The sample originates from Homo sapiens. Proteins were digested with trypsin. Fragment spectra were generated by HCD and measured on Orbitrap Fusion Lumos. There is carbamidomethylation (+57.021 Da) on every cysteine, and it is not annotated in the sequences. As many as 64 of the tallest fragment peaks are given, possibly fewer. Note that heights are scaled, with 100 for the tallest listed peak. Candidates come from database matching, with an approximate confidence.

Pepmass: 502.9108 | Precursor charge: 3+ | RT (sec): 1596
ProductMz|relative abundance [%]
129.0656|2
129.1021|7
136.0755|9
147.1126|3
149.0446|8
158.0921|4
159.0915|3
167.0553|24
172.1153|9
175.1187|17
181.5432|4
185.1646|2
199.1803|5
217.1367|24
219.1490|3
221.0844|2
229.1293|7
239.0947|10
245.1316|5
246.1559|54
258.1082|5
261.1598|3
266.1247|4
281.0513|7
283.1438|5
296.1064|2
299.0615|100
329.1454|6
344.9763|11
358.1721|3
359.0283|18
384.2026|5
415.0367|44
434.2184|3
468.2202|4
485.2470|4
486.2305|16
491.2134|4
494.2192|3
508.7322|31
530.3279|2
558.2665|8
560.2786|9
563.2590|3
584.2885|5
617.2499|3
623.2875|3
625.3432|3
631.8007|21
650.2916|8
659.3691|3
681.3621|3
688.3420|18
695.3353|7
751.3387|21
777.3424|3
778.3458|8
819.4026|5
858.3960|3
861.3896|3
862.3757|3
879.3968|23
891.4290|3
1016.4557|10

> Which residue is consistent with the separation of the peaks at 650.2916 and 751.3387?
Difference 101.0471, in line with threonine (T) (residue mass 101.0477).

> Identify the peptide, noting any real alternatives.
MLFVHQTSECVR
Chance of being right: 99%

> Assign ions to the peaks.
508.7322 -> y8 2+; 217.1367 -> a2; 879.3968 -> y7; 631.8007 -> y10 2+; 751.3387 -> y6; 688.3420 -> y11 2+; 175.1187 -> y1; 1016.4557 -> y8; 558.2665 -> y9 2+; 650.2916 -> y5; 245.1316 -> b2; 384.2026 -> int. FVH; 158.0921 -> y1-NH3; 563.2590 -> y4; 623.2875 -> y10-NH3 2+; 862.3757 -> y7-NH3; 861.3896 -> y7-H2O; 434.2184 -> y3

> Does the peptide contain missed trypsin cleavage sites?
Zero missed sites.

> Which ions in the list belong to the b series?
b2.

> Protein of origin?
Zinc finger and BTB domain-containing protein 2 (ZBTB2, Q8N680), residues 51 to 62.